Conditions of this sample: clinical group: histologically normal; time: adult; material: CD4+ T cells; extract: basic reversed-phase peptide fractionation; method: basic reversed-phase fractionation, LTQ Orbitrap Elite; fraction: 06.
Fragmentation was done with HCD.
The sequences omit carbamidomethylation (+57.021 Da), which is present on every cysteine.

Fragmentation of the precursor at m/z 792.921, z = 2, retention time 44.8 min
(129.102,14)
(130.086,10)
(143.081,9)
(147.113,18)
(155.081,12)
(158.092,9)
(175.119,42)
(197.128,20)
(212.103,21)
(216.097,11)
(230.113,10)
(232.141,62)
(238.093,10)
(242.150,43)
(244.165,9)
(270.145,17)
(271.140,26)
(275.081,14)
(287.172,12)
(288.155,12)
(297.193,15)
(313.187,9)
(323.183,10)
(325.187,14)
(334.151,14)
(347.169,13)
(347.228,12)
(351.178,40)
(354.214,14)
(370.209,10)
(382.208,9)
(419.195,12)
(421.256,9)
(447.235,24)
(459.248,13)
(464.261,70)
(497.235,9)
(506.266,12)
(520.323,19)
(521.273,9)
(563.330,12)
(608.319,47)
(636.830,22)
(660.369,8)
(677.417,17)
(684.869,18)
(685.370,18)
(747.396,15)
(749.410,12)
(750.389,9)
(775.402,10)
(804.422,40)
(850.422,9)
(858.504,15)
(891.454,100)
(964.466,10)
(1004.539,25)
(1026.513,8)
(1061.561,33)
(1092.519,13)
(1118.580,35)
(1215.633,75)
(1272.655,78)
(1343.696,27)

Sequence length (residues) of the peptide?
Residue count: 18.

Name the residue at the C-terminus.
Arginine, symbol R.

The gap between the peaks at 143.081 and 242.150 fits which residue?
A gap of 99.069 fits valine (V), residue mass 99.068.

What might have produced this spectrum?
AAVAGPGGLSGSTLVDGR 99%

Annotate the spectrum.
143.08 [b2] | 155.08 [int GP] | 158.09 [y1-17] | 175.12 [y1] | 212.10 [int GPG] | 232.14 [y2] | 242.15 [b3] | 313.19 [b4] | 325.19 [int VAGP] | 347.17 [y3] | 370.21 [b5] | 608.32 [y13^2] | 636.83 [y14^2] | 660.37 [y6] | 747.40 [y7] | 804.42 [y8] | 891.45 [y9] | 1004.54 [y10] | 1026.51 [b13] | 1061.56 [y11] | 1118.58 [y12] | 1215.63 [y13] | 1272.66 [y14] | 1343.70 [y15]

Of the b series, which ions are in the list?
b2, b3, b4, b5 and b13.